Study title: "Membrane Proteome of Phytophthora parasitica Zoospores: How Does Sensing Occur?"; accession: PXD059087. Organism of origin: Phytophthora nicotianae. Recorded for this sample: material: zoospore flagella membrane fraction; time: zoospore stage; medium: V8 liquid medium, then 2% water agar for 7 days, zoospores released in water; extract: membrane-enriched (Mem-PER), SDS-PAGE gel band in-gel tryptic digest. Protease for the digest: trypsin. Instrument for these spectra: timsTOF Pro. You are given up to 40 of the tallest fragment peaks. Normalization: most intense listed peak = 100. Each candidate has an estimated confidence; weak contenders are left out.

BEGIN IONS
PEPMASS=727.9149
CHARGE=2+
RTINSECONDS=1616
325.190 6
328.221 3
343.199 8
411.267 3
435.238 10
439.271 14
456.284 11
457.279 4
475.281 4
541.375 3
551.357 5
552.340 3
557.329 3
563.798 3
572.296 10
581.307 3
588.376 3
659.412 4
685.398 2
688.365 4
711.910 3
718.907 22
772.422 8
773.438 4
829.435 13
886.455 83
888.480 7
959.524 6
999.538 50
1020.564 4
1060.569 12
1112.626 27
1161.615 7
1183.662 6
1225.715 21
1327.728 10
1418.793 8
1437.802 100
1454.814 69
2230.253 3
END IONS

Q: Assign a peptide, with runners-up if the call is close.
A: QTLLLGGSIHYPR (very strong, 99%)

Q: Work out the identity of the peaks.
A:
325.190 → b3-H2O
343.199 → b3
435.238 → y3
456.284 → b4
551.357 → b5-H2O
552.340 → b5-NH3
572.296 → y4
718.907 → p-H2O++
772.422 → y6
829.435 → y7
886.455 → y8
999.538 → y9
1112.626 → y10
1183.662 → b11
1225.715 → y11
1454.814 → p

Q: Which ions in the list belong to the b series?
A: b3, b4 and b11.